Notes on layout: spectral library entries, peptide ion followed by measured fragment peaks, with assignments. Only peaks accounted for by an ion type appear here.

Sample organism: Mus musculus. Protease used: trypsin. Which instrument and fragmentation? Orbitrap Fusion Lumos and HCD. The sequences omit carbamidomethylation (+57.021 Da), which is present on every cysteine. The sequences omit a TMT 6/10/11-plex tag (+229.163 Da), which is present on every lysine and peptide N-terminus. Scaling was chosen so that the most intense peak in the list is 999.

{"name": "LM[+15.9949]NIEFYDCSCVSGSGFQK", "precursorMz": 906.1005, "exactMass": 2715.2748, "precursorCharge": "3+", "ms2": [[120.081, 322, "imm F"], [133.043, 147, "imm C(cam)"], [136.076, 413, "imm Y"], [230.170, 465, "whole tag"], [248.070, 83, "internal CS"], [279.098, 99, "internal YD"], [343.254, 113, "b1"], [376.276, 628, "y1"], [426.166, 88, "internal FYD"], [487.308, 106, "y2-NH3"], [490.290, 86, "b2"], [504.335, 385, "y2"], [540.335, 107, "b3-CH4SO"], [604.333, 240, "b3"], [651.403, 180, "y3"], [653.420, 142, "b4-CH4SO"], [689.422, 96, "a4"], [708.424, 350, "y4"], [717.417, 315, "b4"], [782.461, 363, "b5-CH4SO"], [795.457, 204, "y5"], [846.459, 999, "b5"], [852.478, 459, "y6"], [921.498, 92, "y7-H2O"], [929.530, 228, "b6-CH4SO"], [939.510, 846, "y7"], [965.532, 101, "a6"], [993.527, 724, "b6"], [1038.578, 158, "y8"], [1092.592, 87, "b7-CH4SO"], [1156.591, 171, "b7"], [1207.620, 241, "b8-CH4SO"], [1271.618, 270, "b8"]]}
How sure: 99%

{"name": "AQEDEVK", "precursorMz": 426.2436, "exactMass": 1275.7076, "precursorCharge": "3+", "ms2": [[217.082, 31, "internal ED-CO"], [227.066, 30, "internal ED-H2O"], [230.170, 333, "whole tag"], [245.077, 37, "internal ED"], [273.212, 101, "a1"], [301.207, 263, "b1"], [376.276, 999, "y1"], [401.271, 88, "a2"], [412.239, 28, "b2-NH3"], [429.266, 286, "b2"], [475.344, 211, "y2"], [530.314, 78, "a3"], [541.283, 38, "b3-NH3"], [558.308, 149, "b3"], [604.385, 44, "y3"], [673.335, 353, "b4"], [774.384, 50, "a5"], [802.378, 43, "b5"]]}
How sure: 98%

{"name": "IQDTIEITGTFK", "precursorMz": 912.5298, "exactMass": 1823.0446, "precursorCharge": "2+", "ms2": [[230.170, 999, "whole tag"], [315.260, 305, "a1"], [343.254, 367, "b1"], [376.276, 334, "y1"], [471.313, 206, "b2"], [523.345, 259, "y2"], [586.340, 841, "b3"], [624.392, 123, "y3"], [659.393, 75, "a4"], [681.414, 368, "y4"], [687.388, 457, "b4"], [772.477, 129, "a5"], [782.461, 541, "y5"], [800.472, 342, "b5"], [895.545, 275, "y6"], [901.520, 114, "a6"], [903.525, 132, "precursor-H2O^2"], [929.514, 852, "b6"], [1006.577, 75, "y7-H2O"], [1024.588, 306, "y7"], [1042.598, 337, "b7"], [1125.636, 62, "b8-H2O"], [1137.672, 128, "y8"], [1143.646, 127, "b8"], [1200.667, 75, "b9"], [1238.719, 246, "y9"], [1301.714, 71, "b10"], [1353.746, 107, "y10"], [1481.805, 130, "y11"]]}
How sure: 99%

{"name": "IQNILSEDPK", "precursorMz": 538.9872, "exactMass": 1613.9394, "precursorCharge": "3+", "ms2": [[183.113, 18, "internal LS-H2O"], [189.087, 37, "internal SE-CO"], [199.071, 14, "internal SE-H2O"], [201.123, 15, "internal LS"], [217.082, 45, "internal SE"], [230.170, 165, "whole tag"], [237.168, 115, "y2^2"], [315.260, 40, "a1"], [332.109, 32, "internal SED"], [343.255, 124, "b1"], [376.276, 216, "y1"], [471.313, 255, "b2"], [473.329, 999, "y2"], [557.361, 113, "a3"], [568.330, 16, "b3-NH3"], [585.356, 853, "b3"], [588.356, 60, "y3"], [670.446, 175, "a4"], [698.440, 383, "b4"], [717.398, 32, "y4"], [783.529, 15, "a5"], [804.430, 103, "y5"], [811.524, 86, "b5"], [880.545, 35, "b6-H2O"], [898.555, 26, "b6"], [917.515, 28, "y6"], [1142.626, 16, "b8"]]}
How sure: 99%